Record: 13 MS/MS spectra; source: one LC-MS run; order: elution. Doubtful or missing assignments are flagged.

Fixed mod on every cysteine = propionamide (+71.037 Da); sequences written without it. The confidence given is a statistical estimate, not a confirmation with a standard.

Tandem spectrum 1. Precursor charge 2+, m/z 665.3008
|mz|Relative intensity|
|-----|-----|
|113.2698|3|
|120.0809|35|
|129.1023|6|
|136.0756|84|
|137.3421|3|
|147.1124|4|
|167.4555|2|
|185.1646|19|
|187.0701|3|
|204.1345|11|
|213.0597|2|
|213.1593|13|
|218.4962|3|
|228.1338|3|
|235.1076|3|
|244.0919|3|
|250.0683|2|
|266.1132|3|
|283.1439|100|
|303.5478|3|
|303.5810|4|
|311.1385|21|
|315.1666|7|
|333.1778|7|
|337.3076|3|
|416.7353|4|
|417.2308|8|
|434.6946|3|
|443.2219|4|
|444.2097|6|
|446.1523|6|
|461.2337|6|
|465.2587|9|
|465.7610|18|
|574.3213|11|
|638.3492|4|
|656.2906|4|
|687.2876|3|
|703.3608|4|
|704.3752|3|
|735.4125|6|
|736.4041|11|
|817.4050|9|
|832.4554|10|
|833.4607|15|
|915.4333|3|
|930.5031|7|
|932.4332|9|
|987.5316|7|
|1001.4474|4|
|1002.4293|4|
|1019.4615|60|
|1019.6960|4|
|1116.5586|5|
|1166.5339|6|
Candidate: YFSDNQ[+0.9840]LQEGK (fairly high, 90%); alternatively YFSDN[+0.9840]QLQEGK (very low, 10%)
The site of the modification is ambiguous.
Molecular formula: C58H84N14O22 | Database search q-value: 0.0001
Annotation for the leading candidate:
immonium F: 120.0809
y1-H2O: 129.1023
immonium Y: 136.0756
y1: 147.1124
EG internal: 187.0701
y2: 204.1345
FS internal: 235.1076
NQ[+0.9840] internal: 244.0919
a2: 283.1439
b2: 311.1385
y3-H2O: 315.1666
y3: 333.1778
y4-H2O: 443.2219
y4-NH3: 444.2097
SDNQ[+0.9840] internal: 446.1523
y4: 461.2337
y5: 574.3213
parent-H2O 2+: 656.2906
y6: 703.3608
y7: 817.4050
y8: 932.4332
y9-H2O: 1001.4474
y9-NH3: 1002.4293
y9: 1019.4615
y10: 1166.5339

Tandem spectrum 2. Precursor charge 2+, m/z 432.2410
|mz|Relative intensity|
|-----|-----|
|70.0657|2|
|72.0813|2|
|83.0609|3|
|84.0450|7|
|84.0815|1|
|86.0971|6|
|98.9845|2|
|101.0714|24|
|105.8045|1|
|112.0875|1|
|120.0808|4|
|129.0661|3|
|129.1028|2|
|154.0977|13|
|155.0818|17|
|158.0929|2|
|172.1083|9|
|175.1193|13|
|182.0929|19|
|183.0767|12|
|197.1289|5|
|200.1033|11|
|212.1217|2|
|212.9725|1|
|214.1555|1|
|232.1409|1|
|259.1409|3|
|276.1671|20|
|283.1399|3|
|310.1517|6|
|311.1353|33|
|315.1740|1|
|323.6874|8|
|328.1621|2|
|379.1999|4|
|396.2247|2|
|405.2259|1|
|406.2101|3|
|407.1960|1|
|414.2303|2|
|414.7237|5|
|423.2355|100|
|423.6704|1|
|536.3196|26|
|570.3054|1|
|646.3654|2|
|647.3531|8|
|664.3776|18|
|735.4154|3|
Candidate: QAQLFTR (high, 99%)
Molecular formula: C38H62N12O11 | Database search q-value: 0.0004
Annotation:
immonium Q-NH3: 84.0450
immonium L/I: 86.0971
a1: 101.0714
immonium R-NH3: 112.0875
immonium F: 120.0808
y1-NH3: 158.0929
a2: 172.1083
y1: 175.1193
b2-H2O: 182.0929
b2-NH3: 183.0767
b2: 200.1033
y2-NH3: 259.1409
y2: 276.1671
b3-H2O: 310.1517
b3-NH3: 311.1353
y5-H2O 2+: 323.6874
b3: 328.1621
y3-H2O: 405.2259
y3-NH3: 406.2101
y3: 423.2355
y4: 536.3196
b5-H2O: 570.3054
y5-H2O: 646.3654
y5-NH3: 647.3531
y5: 664.3776
y6: 735.4154

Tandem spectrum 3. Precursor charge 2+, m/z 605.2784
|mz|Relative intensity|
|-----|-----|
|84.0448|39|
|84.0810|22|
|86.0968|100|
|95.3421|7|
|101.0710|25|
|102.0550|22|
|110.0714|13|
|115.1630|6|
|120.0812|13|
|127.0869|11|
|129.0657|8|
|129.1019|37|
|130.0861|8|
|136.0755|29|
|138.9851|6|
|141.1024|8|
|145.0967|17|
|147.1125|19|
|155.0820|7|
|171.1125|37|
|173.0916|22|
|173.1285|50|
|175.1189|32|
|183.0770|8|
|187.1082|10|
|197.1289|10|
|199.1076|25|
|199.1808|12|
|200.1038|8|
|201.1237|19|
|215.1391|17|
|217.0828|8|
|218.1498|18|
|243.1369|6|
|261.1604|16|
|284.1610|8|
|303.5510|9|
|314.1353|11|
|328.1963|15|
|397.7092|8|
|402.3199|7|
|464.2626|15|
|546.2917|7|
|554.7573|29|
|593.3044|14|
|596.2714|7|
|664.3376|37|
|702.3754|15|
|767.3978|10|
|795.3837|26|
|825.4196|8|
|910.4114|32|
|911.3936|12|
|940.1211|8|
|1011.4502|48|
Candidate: TPTDMAEFAAR (high, 99%)
Molecular formula: C51H80N14O18S | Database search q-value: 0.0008
Annotation:
immonium E-H2O: 84.0448
immonium E: 102.0550
immonium F: 120.0812
a2: 171.1125
y1: 175.1189
b2: 199.1076
PTD internal: 314.1353
y4: 464.2626
y10 2+: 554.7573
y5: 593.3044
parent-H2O 2+: 596.2714
y6: 664.3376
y7: 795.3837
y8: 910.4114
y9: 1011.4502

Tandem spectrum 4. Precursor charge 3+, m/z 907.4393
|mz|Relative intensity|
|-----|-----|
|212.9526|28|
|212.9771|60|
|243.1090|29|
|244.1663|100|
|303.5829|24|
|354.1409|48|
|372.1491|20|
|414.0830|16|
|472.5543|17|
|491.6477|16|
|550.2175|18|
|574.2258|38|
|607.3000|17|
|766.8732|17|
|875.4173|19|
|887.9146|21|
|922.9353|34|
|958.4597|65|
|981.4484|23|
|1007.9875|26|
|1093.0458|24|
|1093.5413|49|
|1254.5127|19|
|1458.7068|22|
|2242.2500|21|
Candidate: EGGQYGLVAACAAGGQGHAMIVEAYPK with an M+1 precursor (fairly high, 90%)
Molecular formula: C118H183N33O37S2 | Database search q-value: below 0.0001
Annotation:
GGQ internal: 243.1090
y2: 244.1663
b4-H2O: 354.1409
b4: 372.1491
b6-H2O: 574.2258
y5: 607.3000
b9: 875.4173
y18 2+: 922.9353
y19 2+: 958.4597
y20 2+: 1007.9875
y22 2+: 1093.0458
y22 2+ M+1: 1093.5413

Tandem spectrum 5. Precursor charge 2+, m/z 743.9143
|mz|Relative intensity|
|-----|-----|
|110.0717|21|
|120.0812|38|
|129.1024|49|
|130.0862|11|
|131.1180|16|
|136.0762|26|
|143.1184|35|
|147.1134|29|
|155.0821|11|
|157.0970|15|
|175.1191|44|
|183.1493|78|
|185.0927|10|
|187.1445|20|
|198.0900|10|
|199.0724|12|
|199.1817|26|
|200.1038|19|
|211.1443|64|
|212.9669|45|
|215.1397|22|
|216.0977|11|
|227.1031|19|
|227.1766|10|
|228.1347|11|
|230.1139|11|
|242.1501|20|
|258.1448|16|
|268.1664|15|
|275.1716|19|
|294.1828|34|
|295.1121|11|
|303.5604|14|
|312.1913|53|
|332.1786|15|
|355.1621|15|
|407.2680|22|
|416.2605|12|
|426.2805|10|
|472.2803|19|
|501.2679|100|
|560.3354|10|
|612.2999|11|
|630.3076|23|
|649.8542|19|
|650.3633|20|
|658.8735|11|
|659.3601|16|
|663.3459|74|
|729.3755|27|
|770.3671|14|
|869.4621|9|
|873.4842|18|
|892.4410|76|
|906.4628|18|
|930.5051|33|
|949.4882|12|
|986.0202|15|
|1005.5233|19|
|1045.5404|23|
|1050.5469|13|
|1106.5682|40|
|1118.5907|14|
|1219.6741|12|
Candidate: GIPLTIYVQ[+0.9840]PEQK (high, 99%)
Molecular formula: C69H111N15O21 | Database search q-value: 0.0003
Annotation:
y1-H2O: 129.1024
y1-NH3: 130.0862
immonium Y: 136.0762
a2: 143.1184
y1: 147.1134
y2-NH3: 258.1448
b3: 268.1664
y2: 275.1716
PLT-H2O internal: 294.1828
PLT internal: 312.1913
PEQ internal: 355.1621
y4: 501.2679
y5-H2O: 612.2999
y5: 630.3076
y11-H2O 2+: 649.8542
y6: 729.3755
y7: 892.4410
y8: 1005.5233
y9: 1106.5682
y10: 1219.6741

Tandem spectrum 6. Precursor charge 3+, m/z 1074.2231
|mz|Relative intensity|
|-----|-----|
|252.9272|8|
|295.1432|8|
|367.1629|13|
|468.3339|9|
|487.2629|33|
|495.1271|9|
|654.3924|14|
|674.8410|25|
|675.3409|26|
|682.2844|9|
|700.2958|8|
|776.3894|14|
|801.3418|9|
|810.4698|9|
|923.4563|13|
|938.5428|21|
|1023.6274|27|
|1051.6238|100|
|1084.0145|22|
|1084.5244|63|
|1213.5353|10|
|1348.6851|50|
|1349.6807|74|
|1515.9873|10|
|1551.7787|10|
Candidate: RVVLADGVQLPPGDYSTTPGGTLFSTTPGGTR with an M+3 precursor (fairly high, 90%)
Molecular formula: C141H225N39O47 | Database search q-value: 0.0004
Annotation:
PPGD internal: 367.1629
b4: 468.3339
y5: 487.2629
b6: 654.3924
y14 2+: 674.8410
y14 2+ M+1: 675.3409
y8: 776.3894
b8: 810.4698
y9: 923.4563
b9: 938.5428
a10: 1023.6274
b10: 1051.6238
y22 2+: 1084.0145
y22 2+ M+1: 1084.5244
y14: 1348.6851
y14 M+1: 1349.6807

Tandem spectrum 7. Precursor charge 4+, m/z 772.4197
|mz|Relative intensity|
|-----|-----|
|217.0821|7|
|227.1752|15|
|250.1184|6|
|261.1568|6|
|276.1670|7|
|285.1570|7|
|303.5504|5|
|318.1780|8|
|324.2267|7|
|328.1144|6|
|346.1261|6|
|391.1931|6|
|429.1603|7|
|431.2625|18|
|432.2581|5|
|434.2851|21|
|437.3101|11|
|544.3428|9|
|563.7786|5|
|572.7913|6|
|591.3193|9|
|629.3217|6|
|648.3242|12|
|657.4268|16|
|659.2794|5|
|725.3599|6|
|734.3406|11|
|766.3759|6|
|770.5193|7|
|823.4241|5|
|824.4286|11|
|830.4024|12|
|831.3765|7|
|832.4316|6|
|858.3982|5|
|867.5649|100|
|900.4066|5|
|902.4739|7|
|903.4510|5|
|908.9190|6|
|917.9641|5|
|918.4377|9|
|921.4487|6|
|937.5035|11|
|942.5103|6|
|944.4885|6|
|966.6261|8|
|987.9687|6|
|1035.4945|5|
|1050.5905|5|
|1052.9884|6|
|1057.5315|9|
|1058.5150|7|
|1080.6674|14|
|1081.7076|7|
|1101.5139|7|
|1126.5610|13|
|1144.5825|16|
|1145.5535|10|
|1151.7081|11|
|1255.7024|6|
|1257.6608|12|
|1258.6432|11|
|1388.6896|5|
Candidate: LLESKEELDSLMTDETVANVPILILGNK with an M+2 precursor (high, 99%)
Molecular formula: C135H230N32O47S | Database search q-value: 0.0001
Annotation:
ES internal: 217.0821
b2: 227.1752
y2: 261.1568
VAN internal: 285.1570
y3: 318.1780
PIL internal: 324.2267
TDE-H2O internal: 328.1144
TDE internal: 346.1261
y4: 431.2625
y8 2+: 434.2851
PILI internal: 437.3101
y5: 544.3428
b10-H2O 2+: 563.7786
b10 2+: 572.7913
b11 2+: 629.3217
y6: 657.4268
y7: 770.5193
b15-H2O 2+: 858.3982
y8: 867.5649
b16-H2O 2+: 908.9190
b8: 942.5103
y9: 966.6261
b9: 1057.5315
y10: 1080.6674
b10-H2O: 1126.5610
b10: 1144.5825
y11: 1151.7081
b11: 1257.6608
b12: 1388.6896

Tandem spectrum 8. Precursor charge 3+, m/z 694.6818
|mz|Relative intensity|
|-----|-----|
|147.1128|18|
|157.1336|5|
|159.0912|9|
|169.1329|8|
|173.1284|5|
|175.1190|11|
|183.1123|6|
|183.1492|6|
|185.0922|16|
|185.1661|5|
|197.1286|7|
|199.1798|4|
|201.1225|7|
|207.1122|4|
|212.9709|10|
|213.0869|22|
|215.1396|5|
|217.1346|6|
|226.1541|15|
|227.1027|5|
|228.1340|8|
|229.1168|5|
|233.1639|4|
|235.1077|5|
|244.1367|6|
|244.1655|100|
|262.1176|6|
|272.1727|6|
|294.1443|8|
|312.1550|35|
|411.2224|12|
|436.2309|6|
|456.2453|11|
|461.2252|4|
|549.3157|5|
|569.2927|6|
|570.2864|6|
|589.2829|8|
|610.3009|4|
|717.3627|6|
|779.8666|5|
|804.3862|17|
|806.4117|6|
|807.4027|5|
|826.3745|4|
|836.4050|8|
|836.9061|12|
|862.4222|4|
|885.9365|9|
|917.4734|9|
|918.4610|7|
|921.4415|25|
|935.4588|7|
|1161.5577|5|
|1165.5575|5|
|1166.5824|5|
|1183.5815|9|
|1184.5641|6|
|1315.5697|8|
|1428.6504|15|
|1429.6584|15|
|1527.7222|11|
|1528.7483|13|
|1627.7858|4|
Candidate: no confident match

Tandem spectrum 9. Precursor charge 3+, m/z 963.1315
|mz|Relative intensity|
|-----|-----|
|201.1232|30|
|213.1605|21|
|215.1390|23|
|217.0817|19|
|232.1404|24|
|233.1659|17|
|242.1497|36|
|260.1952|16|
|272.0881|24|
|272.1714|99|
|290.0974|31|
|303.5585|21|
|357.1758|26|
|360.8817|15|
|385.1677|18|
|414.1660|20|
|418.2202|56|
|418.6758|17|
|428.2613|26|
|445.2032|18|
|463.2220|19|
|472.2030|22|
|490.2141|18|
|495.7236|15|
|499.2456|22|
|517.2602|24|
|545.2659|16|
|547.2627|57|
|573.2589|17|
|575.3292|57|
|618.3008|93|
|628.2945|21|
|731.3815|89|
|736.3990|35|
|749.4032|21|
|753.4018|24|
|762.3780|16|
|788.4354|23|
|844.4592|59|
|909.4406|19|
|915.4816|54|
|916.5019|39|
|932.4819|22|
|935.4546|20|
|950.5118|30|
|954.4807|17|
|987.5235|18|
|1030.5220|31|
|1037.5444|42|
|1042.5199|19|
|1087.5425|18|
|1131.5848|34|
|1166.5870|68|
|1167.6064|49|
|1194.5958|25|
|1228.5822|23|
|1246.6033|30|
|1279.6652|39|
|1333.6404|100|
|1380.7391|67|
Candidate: SDSLSPYTTWLSTISDTDALLAEWGR with an M+2 precursor (fairly high, 90%)
Molecular formula: C128H193N31O45 | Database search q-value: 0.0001
Annotation:
y2: 232.1404
b3-H2O: 272.0881
b3: 290.0974
b4-H2O: 385.1677
y3: 418.2202
PYTT internal: 463.2220
b5-H2O: 472.2030
b5: 490.2141
y4: 547.2627
y5: 618.3008
y6: 731.3815
PYTTWL internal: 762.3780
y7: 844.4592
y9: 1030.5220
y10: 1131.5848
y11-H2O: 1228.5822
y11: 1246.6033
y12: 1333.6404

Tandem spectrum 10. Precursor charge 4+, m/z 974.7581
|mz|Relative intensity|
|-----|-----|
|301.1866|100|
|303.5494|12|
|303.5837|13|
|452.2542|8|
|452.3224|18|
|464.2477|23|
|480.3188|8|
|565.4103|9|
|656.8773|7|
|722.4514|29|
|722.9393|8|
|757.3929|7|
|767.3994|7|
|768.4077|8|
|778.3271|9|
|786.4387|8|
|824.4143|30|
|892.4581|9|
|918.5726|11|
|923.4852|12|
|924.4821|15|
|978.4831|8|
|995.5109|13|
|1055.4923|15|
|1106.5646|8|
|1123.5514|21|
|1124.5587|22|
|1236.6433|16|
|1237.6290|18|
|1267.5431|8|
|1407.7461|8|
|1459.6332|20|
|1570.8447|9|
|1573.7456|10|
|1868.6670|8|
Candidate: KNPLGLVPVLETSLGQLIYESAITCEYLDEAYPGK with an M+1 precursor (low, 60%)
Annotation:
y3: 301.1866
y4: 464.2477
PLGLV internal: 480.3188
b7: 722.4514
b9: 918.5726
y9: 1055.4923
y12: 1459.6332

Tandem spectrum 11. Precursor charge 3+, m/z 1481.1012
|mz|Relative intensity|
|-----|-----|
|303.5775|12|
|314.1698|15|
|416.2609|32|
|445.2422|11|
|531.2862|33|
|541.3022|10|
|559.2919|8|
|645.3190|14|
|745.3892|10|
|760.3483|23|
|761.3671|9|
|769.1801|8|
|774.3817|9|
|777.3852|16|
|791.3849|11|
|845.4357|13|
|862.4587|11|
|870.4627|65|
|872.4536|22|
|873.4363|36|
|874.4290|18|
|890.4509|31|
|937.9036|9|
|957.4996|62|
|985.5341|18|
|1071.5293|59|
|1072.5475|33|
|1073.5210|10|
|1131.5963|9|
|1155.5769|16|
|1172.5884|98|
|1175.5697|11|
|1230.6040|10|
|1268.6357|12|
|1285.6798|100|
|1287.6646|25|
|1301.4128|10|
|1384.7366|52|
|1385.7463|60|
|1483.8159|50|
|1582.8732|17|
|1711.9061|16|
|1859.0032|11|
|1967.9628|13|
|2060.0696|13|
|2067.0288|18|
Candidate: LAELNSYVPVSAYTGPLVEDFLSDFQVVVLTNSPLEDQLR with an M+3 precursor (fairly high, 85%)
Molecular formula: C202H313N47O65 | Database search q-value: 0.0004
Annotation:
b3: 314.1698
y3: 416.2609
y4: 531.2862
b5: 541.3022
b7: 791.3849
a8: 862.4587
y7: 870.4627
b8-H2O: 872.4536
b8-NH3: 873.4363
b8: 890.4509
y8: 957.4996
y9: 1071.5293
y10-NH3: 1155.5769
y10: 1172.5884
y11-NH3: 1268.6357
y11: 1285.6798
y12: 1384.7366
y12 M+1: 1385.7463
y13: 1483.8159
y14: 1582.8732
y18: 2060.0696

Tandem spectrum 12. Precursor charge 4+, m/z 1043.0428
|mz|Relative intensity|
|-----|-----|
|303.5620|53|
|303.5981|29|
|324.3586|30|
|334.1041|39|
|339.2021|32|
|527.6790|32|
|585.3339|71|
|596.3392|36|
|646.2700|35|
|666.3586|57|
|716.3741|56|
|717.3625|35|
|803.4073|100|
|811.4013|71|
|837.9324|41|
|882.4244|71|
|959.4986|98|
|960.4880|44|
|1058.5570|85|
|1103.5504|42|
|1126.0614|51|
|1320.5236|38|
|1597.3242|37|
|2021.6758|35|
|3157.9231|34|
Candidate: NPLSLAISGSGHCALEAALFNLLEPGDSFLVGVSGIWGQR with an M+2 precursor (low, 60%)
Annotation:
b6: 596.3392
y6: 716.3741
y7: 803.4073
b16 2+: 811.4013
y16 2+: 837.9324
b18 2+: 882.4244
y9: 959.4986
y10: 1058.5570
b22 2+: 1126.0614

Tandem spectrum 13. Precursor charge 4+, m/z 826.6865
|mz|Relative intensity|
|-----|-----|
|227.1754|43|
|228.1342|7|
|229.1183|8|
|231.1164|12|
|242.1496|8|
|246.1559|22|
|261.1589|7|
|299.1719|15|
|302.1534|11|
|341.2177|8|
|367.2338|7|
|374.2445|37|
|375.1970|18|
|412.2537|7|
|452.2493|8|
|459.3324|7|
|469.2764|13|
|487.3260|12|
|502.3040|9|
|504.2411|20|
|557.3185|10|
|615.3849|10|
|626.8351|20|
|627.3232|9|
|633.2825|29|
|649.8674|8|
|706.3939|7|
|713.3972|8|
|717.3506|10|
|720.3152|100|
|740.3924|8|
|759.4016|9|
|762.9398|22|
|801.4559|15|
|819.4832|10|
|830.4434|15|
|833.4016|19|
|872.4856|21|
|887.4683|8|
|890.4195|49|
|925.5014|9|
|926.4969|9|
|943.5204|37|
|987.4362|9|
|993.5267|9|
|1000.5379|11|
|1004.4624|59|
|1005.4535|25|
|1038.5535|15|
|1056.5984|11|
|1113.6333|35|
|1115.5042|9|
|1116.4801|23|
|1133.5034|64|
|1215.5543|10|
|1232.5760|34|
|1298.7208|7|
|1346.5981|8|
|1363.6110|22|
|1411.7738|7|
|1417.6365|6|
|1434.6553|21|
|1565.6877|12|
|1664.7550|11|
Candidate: ILFLGAGEAALGIANLIVMAMVENGLSEEEAR with an M+2 precursor (high, 99%)
Molecular formula: C145H241N37O46S2 | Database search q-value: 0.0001
Annotation:
b2: 227.1754
NL internal: 228.1342
VE internal: 229.1183
VM internal: 231.1164
LGA internal: 242.1496
y2: 246.1559
LF internal: 261.1589
IAN internal: 299.1719
VMA internal: 302.1534
NLI internal: 341.2177
b3: 374.2445
y3: 375.1970
IANL internal: 412.2537
a4: 459.3324
b4: 487.3260
y4: 504.2411
b6: 615.3849
y5: 633.2825
y6: 720.3152
b8: 801.4559
y7: 833.4016
b9: 872.4856
y8: 890.4195
b10-H2O: 925.5014
b10-H2O M+1: 926.4969
b10: 943.5204
y9-NH3: 987.4362
y9: 1004.4624
b11: 1056.5984
b12: 1113.6333
y10-H2O: 1115.5042
y10-NH3: 1116.4801
y10: 1133.5034
y11-NH3: 1215.5543
y11: 1232.5760
y12-NH3: 1346.5981
y12: 1363.6110
b15: 1411.7738
y13-NH3: 1417.6365
y13: 1434.6553
y14: 1565.6877
y15: 1664.7550

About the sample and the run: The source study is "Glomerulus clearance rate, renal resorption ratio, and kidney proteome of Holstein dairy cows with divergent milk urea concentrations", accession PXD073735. Organism(s): Bos taurus. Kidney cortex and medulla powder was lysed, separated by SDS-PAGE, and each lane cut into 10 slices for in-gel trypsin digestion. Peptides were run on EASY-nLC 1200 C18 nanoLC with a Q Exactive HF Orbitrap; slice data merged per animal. Sample conditions: strain: German Holstein; material: kidney cortex and medulla; medium: total mixed ration, 15% crude protein. Protease used: trypsin. The instrument was Q Exactive HF.